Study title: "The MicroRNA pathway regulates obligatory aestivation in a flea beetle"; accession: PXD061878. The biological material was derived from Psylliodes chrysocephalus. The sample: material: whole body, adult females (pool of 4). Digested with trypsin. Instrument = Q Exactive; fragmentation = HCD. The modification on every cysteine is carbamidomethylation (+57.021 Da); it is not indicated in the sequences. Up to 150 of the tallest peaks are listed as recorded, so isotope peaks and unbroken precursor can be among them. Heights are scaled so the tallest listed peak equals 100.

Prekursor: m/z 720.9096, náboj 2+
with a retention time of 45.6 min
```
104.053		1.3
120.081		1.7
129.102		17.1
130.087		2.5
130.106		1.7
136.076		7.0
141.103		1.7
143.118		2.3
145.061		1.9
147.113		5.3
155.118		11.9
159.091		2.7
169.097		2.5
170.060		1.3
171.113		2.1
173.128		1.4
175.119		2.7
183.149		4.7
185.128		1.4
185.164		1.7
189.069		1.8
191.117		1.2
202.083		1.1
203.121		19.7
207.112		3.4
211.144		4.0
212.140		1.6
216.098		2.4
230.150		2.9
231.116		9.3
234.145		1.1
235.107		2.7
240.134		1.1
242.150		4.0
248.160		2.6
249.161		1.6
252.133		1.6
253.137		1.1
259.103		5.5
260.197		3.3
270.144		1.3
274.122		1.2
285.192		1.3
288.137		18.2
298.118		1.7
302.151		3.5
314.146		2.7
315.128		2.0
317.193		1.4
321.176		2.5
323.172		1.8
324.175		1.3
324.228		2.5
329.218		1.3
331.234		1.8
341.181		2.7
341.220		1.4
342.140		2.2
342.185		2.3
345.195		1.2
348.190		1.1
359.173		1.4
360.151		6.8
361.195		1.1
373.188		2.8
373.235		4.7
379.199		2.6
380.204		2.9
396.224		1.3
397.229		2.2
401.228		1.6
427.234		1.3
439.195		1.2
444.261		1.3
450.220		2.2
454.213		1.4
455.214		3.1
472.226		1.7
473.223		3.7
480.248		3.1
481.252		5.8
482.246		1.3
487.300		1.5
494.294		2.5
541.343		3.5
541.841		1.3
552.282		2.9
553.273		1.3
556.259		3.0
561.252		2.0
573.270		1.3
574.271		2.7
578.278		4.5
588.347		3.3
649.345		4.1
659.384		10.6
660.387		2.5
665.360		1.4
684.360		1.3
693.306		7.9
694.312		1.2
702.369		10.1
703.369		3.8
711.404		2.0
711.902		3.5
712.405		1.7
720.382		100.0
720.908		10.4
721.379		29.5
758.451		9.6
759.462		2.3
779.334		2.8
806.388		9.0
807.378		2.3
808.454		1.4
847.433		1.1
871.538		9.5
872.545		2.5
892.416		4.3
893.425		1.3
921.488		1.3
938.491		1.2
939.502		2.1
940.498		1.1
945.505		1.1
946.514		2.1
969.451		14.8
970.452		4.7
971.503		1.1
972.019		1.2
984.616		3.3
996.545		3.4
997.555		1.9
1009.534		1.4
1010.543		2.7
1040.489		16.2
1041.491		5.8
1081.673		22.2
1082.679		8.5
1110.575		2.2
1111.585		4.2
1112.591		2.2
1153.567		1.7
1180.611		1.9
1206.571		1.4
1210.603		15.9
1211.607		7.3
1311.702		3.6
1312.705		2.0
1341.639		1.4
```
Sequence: SGNTPILVATAVAAR
Certainty: 0.99
Modified residues: none
Chemical formula: C62H109N19O20
Theoretical neutral mass: 1439.8096 Da
Explained intensity: 19%
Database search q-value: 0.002
From protein: RNA helicase (PSYICH_LOCUS380, A0A9P0CH53)
Protein positions: 553-567
Measured neutral mass: 1439.805 Da
Fragment annotation: y_1 (175.12), y_3 (317.19), y_5 (487.30), y_6 (588.35), y_7 (659.38), y_8 (758.45), y_9 (871.54), y_10 (984.62), y_11 (1081.67), y_11++ (541.34), b_2 (145.06), b_3 (259.10), b_4 (360.15), b_4-H2O (342.14), b_5-H2O (439.20), b_6-H2O (552.28), b_7-H2O (665.36), parent-H2O++ (711.90), parent++ (720.91), AVA internal (242.15), PIL internal (324.23), y_11++ M+1 (541.84), y_7 M+1 (660.39), parent-H2O++ M+1 (712.41), y_9 M+1 (872.55), y_11 M+1 (1082.68)
Probably mixed in: VMGLAYLDQESSK/2 at m/z 720.86, with y_1 (147.11), b_2 (231.12), y_2 (234.15), b_3 (288.14), y_3 (321.18), y_4 (450.22), y_5 (578.28), y_6 (693.31), y_7 (806.39), y_8 (969.45), y_9 (1040.49), y_10 (1153.57), y_11 (1210.60), y_12 (1341.64)